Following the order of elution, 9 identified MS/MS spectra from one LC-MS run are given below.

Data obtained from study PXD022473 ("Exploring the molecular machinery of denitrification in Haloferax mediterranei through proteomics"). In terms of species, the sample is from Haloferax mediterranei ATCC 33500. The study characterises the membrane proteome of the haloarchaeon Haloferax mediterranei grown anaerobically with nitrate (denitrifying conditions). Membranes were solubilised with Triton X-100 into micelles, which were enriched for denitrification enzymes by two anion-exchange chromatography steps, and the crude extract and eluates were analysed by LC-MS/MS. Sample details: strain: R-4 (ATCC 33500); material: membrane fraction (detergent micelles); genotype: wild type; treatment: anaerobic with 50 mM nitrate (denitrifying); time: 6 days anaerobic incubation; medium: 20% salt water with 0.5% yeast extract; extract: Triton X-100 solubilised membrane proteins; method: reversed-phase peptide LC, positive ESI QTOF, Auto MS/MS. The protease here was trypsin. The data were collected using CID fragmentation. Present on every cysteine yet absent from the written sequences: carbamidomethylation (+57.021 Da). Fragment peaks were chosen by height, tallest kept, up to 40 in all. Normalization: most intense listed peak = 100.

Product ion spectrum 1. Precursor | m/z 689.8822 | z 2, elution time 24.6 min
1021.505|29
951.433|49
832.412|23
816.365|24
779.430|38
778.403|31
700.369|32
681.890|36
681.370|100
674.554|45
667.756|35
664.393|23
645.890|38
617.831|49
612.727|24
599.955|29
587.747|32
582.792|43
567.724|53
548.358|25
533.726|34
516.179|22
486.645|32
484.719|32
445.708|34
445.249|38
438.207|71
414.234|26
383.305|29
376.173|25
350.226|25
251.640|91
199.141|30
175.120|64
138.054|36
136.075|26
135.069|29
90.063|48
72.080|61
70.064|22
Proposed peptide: VVVIHDDVNGRR [90%]
Monoisotopic mass: 1377.7477 Da | Cleavages seen: 4 of 11 | Protein: Lipoprotein (HFX_0491, I3R1W2) | Residues the ladder does not order: V3-H5, V8-R11
Fragment assignments: y(1)+ +R 175.120, b(2)+ +VV 199.141, b(5)+ +VIH 548.358, b(7)+ +DD 778.403, y(8)-NH3+ 951.433, prec-NH3++ 681.370, immonium V 72.080

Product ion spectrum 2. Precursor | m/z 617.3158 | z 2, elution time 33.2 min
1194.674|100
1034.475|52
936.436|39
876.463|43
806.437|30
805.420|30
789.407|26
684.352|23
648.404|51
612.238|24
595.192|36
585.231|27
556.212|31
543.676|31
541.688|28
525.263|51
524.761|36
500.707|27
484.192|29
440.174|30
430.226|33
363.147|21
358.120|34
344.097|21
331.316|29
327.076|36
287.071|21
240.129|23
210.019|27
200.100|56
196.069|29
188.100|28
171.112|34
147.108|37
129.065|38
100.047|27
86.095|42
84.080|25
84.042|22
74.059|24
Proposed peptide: SPLM[Oxidation]EPTSVEK [90%]
Monoisotopic mass: 1232.5959 Da | Cleavages seen: 3 of 10 | Protein: Proteasome subunit alpha (psmA, I3R3K5) | Residues the ladder does not order: S1-P2, E5-K11
Fragment assignments: y(7)+ 789.407, y(8)+ +M[Oxidation] 936.436, y(9)++ +L 525.263, immonium T 74.059, immonium K-NH3 84.080, immonium L/I 86.095

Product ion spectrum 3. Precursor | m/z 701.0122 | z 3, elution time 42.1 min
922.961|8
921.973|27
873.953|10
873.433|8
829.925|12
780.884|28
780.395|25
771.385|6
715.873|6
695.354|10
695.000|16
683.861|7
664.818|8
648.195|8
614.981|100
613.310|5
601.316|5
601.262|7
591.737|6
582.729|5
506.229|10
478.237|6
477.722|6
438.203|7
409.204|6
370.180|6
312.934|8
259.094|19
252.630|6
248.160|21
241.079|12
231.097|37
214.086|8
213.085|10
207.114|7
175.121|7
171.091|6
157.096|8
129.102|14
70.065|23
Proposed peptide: EEPSVETEAAVKEPVEETK [90%]
Monoisotopic mass: 2100.0110 Da | Cleavages seen: 6 of 18 | Protein: Helix-hairpin-helix domain-containing protein (HFX_0671, I3R2D4) | Residues the ladder does not order: T7-E17, T18-K19
Fragment assignments: y(2)+ +TK 248.160, y(13)++ 715.873, y(14)++ +E 780.395, y(15)++ +V 829.925, y(16)++ +S 873.433, y(17)++ +P 921.973, y(17)+++ 614.981, b(2)+ +EE 259.094, y(1)-H2O+ 129.102, y(14)-H2O++ 771.385, b(2)-H2O+ 241.079, a(2)+ 231.097, prec-H2O+++ 695.000, immonium P 70.065

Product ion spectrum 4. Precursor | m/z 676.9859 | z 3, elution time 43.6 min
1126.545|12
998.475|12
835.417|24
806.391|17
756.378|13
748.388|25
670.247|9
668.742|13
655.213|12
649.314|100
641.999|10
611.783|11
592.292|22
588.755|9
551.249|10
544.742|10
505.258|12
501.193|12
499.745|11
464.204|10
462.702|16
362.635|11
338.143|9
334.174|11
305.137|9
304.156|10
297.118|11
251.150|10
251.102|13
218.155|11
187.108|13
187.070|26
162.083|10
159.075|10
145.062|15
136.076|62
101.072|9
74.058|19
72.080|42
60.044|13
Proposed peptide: GESGSTPSVTGAYSVGSATDAK [90%]
Monoisotopic mass: 2027.9284 Da | Cleavages seen: 9 of 21 | Residues the ladder does not order: G1-E2, S3-S5, T6-T10, G11-A12, A18-K22
Fragment assignments: y(5)+ 505.258, y(6)+ +S 592.292, y(7)+ +G 649.314, y(8)+ +V 748.388, y(9)+ +S 835.417, y(10)+ +Y 998.475, y(10)++ 499.745, y(12)+ +GA 1126.545, y(17)++ 806.391, b(2)+ +GE 187.070, b(6)-H2O+ 501.193, a(2)+ 159.075, SG internal 145.062, SV internal 187.108, YS internal 251.102, immonium S 60.044, immonium V 72.080, immonium T 74.058, immonium Y 136.076

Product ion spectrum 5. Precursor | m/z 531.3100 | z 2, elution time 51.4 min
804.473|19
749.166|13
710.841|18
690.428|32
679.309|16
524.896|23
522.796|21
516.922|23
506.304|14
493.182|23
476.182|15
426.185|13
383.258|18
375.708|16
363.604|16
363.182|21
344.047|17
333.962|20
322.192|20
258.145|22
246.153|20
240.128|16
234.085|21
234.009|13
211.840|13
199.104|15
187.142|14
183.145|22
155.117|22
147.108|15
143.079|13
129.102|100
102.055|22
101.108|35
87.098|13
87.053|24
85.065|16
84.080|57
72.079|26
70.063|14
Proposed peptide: KENALFALR [90%]
Monoisotopic mass: 1060.6029 Da | Cleavages seen: 3 of 8 | Protein: proline dehydrogenase (yusM, I3R1E5) | Residues the ladder does not order: K1-E2, A4-L5, F6-R9
Fragment assignments: y(4)+ 506.304, y(6)+ +AL 690.428, y(7)+ +N 804.473, b(2)+ +KE 258.145, a(1)+ 101.108, prec-NH3++ 522.796, immonium K-NH3 84.080, immonium E 102.055

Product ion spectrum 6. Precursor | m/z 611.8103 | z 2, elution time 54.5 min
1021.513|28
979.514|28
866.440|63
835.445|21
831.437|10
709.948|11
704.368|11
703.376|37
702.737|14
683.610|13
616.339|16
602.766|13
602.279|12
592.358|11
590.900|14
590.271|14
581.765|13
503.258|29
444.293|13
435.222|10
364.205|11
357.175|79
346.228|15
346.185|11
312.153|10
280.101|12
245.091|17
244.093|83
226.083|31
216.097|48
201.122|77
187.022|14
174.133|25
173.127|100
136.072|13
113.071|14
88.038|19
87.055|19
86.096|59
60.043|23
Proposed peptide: NEIYSLVNDR [99%]
Monoisotopic mass: 1221.5990 Da | Cleavages seen: 5 of 9 | Protein: Methionine aminopeptidase (map, I3R7T6) | Residues the ladder does not order: N1-E2, V7-R10
Fragment assignments: y(4)+ 503.258, y(5)+ +L 616.339, y(6)+ +S 703.376, y(7)+ +Y 866.440, y(8)+ +I 979.514, b(2)+ +NE 244.093, b(3)+ +I 357.175, b(2)-H2O+ 226.083, a(1)+ 87.055, a(2)+ 216.097, SL-CO internal 173.127, SL internal 201.122, immonium S 60.043, immonium L/I 86.096, immonium D 88.038, SL-CO internal iso1 174.133

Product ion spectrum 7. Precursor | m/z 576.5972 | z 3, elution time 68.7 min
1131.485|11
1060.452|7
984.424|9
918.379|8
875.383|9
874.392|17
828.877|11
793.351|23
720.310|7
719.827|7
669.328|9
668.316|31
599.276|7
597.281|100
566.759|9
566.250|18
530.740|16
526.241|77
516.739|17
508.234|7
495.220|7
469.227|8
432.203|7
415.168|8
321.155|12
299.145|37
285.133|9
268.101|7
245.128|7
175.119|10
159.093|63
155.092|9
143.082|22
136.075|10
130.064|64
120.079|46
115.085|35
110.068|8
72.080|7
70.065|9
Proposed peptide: AAFFHQGDWAAGMYR [99%]
Monoisotopic mass: 1726.7674 Da | Cleavages seen: 9 of 14 | Protein: Carbohydrate ABC transporter substrate-binding protein (HFX_2896, I3R8K6) | Residues the ladder does not order: F4-D8, M13-Y14
Fragment assignments: y(1)+ +R 175.119, y(3)+ +MY 469.227, y(4)+ +G 526.241, y(5)+ +A 597.281, y(5)++ 299.145, y(6)+ +A 668.316, y(12)++ 719.827, y(13)++ +F 793.351, y(14)++ +A 828.877, b(2)+ +AA 143.082, b(8)+ 874.392, b(9)+ +W 1060.452, b(9)++ 530.740, b(10)+ +A 1131.485, b(10)++ 566.250, y(2)-NH3+ 321.155, y(4)-H2O+ 508.234, a(2)+ 115.085, FH internal 285.133, FFH internal 432.203, immonium F 120.079, immonium Y 136.075, immonium W 159.093

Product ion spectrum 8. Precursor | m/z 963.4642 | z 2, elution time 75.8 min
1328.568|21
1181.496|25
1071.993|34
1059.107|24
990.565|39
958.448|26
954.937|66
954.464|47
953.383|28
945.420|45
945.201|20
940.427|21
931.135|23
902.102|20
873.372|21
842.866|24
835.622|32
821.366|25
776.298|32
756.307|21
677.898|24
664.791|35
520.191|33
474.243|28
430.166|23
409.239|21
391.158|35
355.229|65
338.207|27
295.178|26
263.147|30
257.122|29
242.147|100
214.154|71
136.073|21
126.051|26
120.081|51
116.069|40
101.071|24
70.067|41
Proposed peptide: QIIAGDFEVDLDTSCSR [90%]
Monoisotopic mass: 1924.8837 Da | Cleavages seen: 5 of 16 | Protein: 2-methylcitrate dehydratase (prpD, I3R9U2) | Residues the ladder does not order: Q1-I2, A4-D6, E8-V9, D10-R17
Fragment assignments: y(8)+ 953.383, y(10)+ +EV 1181.496, y(11)+ +F 1328.568, y(11)++ 664.791, y(15)++ 842.866, b(2)+ +QI 242.147, b(3)+ +I 355.229, b(3)-NH3+ 338.207, b(4)-NH3+ 409.239, a(1)+ 101.071, a(2)+ 214.154, AGDF internal 391.158, immonium F 120.081

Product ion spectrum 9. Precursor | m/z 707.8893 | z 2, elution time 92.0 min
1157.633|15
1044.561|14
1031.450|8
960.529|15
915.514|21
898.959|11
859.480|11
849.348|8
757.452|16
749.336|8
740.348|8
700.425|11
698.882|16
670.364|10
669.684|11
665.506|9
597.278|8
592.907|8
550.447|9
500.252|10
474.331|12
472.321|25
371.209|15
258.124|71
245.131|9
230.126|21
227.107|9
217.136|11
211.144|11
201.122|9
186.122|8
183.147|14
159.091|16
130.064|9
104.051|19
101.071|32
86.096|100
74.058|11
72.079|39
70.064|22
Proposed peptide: WALESAGLDLALR [99%]
Monoisotopic mass: 1413.7616 Da | Cleavages seen: 6 of 12 | Protein: Enolase (HFX_2343, I3R720) | Residues the ladder does not order: W1-A2, S5-A6, L8-D9, L10-R13
Fragment assignments: y(4)+ 472.321, y(6)+ +LD 700.425, y(7)+ +G 757.452, y(9)+ +SA 915.514, y(10)+ +E 1044.561, y(11)+ +L 1157.633, b(2)+ +WA 258.124, b(3)+ +L 371.209, b(4)+ +E 500.252, a(2)+ 230.126, prec-H2O++ 698.882, immonium L/I 86.096, immonium W 159.091